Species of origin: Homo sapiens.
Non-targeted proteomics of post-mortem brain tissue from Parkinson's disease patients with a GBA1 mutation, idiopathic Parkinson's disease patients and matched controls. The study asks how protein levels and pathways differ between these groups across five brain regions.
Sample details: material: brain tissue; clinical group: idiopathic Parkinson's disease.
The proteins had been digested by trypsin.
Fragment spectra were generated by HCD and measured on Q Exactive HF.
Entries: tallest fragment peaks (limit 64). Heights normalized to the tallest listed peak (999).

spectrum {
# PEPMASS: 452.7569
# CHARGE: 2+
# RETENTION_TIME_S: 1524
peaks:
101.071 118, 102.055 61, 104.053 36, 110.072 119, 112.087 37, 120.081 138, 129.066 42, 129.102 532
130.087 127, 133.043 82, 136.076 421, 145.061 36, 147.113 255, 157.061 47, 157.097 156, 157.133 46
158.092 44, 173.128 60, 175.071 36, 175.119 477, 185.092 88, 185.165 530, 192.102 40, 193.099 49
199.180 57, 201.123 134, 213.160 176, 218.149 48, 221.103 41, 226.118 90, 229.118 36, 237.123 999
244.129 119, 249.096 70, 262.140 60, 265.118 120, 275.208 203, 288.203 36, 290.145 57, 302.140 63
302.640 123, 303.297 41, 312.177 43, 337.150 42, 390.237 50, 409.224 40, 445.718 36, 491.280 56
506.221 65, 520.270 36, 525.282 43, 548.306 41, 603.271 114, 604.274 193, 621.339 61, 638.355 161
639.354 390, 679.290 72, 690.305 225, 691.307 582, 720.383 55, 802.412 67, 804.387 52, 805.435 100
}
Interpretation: VGSLQTTAK (99%)
PTMs: none
Error: -3.6 ppm
Share of listed intensity explained: 20%
Cleavages seen: 6 of 8
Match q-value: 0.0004
Protein: Leucine-rich repeat-containing protein 7 (LRRC7, Q96NW7)
Organism: Homo sapiens
Measured neutral mass: 903.499 Da
Explained peaks: imm Q = 101.07, a2 = 129.10, y1-NH3 = 130.09, y1 = 147.11, b2 = 157.10, y2-NH3 = 201.12, y2 = 218.15, b3-H2O = 226.12, b3 = 244.13, y5 = 548.31, y8 = 805.44